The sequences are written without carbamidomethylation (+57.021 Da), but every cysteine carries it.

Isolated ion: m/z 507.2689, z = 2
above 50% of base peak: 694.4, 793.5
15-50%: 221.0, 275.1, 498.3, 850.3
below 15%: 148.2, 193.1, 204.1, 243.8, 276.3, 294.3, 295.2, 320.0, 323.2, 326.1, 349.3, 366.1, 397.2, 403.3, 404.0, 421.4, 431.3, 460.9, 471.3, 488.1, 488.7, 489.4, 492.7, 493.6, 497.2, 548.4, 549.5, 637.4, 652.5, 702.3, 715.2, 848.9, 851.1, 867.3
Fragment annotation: {"a2+": 193.1, "b2+": 221.0, "y2+": 294.3, "b3+": 320.0, "y7++": 397.2, "b5-H2O+": 488.1, "p-H2O++": 498.3, "y5+": 637.4, "y6+": 694.4, "b7-H2O+": 702.3, "y7+": 793.5, "y8+": 850.3, "y8+ isotope": 851.1, "b8+": 867.3}
Top hit: YGVGETLFK
Match confidence: 0.99
Alternative assignments: n/a
Mass error: +0.3 ppm; Bond coverage: 6 of 8; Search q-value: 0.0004; Observed mass: 1012.523 Da; Residues the ladder does not order: E5-L7

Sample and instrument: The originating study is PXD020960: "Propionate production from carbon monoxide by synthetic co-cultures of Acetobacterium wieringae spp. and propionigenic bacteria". Species listed for the study: Acetobacterium wieringae and Anaerotignum neopropionicum DSM 3847. Conditions of this sample: strain: Acetobacterium wieringae strain JM + Anaerotignum neopropionicum DSM 3847; material: cell pellet; treatment: carbon monoxide with 20 mM acetate; medium: basal medium with 1 mM formate, 0.1 g/L yeast extract, 20 mM acetate, CO/N2/CO2 (50:30:20) headspace; time: day 15; extract: SDS lysate, in-gel trypsin digest; fraction: gel slice 2. Proteins were digested with trypsin. Fragmentation was carried out by CID, with LTQ Orbitrap as the instrument. Low-resolution MS/MS; allow 0.5 m/z on fragment masses.